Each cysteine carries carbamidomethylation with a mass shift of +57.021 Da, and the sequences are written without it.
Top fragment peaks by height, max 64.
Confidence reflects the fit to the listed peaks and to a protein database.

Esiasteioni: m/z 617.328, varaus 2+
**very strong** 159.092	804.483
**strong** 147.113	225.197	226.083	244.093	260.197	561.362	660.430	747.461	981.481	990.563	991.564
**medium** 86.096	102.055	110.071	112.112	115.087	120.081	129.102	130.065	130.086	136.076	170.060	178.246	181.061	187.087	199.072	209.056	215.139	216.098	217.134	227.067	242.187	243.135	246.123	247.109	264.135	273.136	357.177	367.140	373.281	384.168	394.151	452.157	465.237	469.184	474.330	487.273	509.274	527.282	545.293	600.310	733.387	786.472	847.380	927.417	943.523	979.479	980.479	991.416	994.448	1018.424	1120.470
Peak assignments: 86.096 immonium L/I; 102.055 a1+; 129.102 y1-H2O+; 130.086 y1-NH3+; 147.113 y1+; 159.092 immonium W; 215.139 internal TI; 216.098 a2+; 226.083 b2-H2O+; 227.067 b2-NH3+; 242.187 y2-H2O+; 244.093 b2+; 260.197 y2+; 373.281 y3+; 469.184 b4-H2O+; 474.330 y4+; 487.273 y9-NH3++; 561.362 y5+; 660.430 y6+; 747.461 y7+; 786.472 y8-H2O+; 804.483 y8+; 990.563 y9+; 991.564 y9+ iso1
Rank 1: ENWGSVSTILK
Assignment confidence: very strong
Mods: none
Chemical formula: C55H88N14O18
Explained intensity: 58%
Cleavages seen: 9 of 10
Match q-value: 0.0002
Neutral mass: 1232.641 Da
Stretches of unproven order: E1-N2

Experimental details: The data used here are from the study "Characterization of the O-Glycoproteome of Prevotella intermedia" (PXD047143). The sample was sourced from Prevotella intermedia ATCC 25611 = DSM 20706. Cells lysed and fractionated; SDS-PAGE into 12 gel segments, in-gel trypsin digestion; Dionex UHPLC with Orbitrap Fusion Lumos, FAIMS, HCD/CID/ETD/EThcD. Conditions of this sample: strain: ATCC 25611. Protein digestion was performed with trypsin. The experiment used Orbitrap Fusion Lumos as its mass spectrometer.